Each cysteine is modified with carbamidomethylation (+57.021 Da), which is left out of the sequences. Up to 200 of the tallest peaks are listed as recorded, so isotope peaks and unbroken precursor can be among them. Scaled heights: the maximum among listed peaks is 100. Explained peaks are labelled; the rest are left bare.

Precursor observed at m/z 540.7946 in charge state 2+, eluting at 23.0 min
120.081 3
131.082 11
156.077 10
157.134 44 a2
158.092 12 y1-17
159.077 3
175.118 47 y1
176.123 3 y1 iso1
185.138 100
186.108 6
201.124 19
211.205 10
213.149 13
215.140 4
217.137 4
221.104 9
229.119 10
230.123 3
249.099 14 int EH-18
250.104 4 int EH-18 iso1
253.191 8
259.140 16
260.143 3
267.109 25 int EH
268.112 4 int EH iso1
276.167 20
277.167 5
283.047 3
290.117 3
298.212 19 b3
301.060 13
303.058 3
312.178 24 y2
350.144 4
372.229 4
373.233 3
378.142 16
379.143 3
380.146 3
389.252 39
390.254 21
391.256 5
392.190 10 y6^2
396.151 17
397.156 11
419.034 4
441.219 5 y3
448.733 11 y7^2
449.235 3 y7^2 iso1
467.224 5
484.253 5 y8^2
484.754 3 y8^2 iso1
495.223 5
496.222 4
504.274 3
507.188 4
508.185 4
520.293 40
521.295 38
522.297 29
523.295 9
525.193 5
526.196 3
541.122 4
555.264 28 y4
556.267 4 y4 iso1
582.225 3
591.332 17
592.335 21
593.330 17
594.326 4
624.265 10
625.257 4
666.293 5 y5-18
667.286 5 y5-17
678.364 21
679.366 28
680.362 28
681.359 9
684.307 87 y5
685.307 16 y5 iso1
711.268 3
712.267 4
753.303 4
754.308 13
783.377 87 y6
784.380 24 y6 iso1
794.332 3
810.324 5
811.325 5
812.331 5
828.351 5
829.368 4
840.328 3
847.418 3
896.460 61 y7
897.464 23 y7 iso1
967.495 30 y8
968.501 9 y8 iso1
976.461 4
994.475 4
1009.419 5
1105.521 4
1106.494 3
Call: IALVENEHR, probability 0.99
Modifications: none | Calculated mass: 1079.5724 Da | Precursor mass error: +2.1 ppm | Explained intensity: 43% | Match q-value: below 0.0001 | Protein: Aminotransferase (BruAb1_1276, Q57CM1) | Position in protein: 369-377 | Precursor neutral mass: 1079.575 Da | Order not shown by the fragments: none
Likely co-fragmented peptide: VEEHEEGQSAMLTR, charge 3, m/z 539.25; its peaks: 229.12 -> b2, 276.17 -> y2, 389.25 -> y3, 495.22 -> b4, 520.29 -> y4, 591.33 -> y5, 624.27 -> b5, 678.36 -> y6, 753.30 -> b6, 810.32 -> b7

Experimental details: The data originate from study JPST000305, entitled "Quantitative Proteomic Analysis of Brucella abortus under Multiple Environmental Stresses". Organism(s): Brucella abortus. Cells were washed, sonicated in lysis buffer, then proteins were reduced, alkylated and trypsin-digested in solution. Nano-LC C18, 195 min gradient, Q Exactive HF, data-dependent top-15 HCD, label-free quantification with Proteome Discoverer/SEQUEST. The sample: strain: 104-M; material: cells. Cleavage enzyme: trypsin.